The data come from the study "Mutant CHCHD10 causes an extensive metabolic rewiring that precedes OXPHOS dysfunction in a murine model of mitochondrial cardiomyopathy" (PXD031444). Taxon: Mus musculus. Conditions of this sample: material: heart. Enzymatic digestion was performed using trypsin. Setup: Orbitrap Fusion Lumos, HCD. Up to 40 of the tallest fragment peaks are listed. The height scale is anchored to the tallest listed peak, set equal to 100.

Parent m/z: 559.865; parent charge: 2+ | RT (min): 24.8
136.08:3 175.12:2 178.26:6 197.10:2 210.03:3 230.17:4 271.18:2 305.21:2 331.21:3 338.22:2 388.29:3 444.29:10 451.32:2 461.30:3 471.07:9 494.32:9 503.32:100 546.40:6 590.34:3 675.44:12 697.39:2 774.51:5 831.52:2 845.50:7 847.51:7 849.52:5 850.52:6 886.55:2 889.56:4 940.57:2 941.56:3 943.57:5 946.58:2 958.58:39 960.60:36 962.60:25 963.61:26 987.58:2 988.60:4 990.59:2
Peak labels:
| m/z | ion |
|---|---|
| 444.29 | y4 |
| 503.32 | y6^2 +K(+304.21)E |
| 546.40 | b2 +LK(+304.21) |
| 675.44 | b3 +E |
| 774.51 | b4 +V |
| 831.52 | b5 +G |
| 494.32 | b6^2 +R |
| 271.18 | y2-NH3 |
| 305.21 | cleaved tag |
Putative IDs:
- LK(+304.21)EVGRI, almost certain, 99%
Molecular formula: C44[13C]7H92N12[15N]2O13
Monoisotopic mass: 1117.7144 Da
Matched intensity: 40%
Backbone bonds with an ion: 6 of 6
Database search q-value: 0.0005
Protein: Electron transfer flavoprotein subunit beta (Etfb, Q9DCW4)
Species: Mus musculus
Observed mass: 1117.715 Da
Order not fixed by the main ion series: none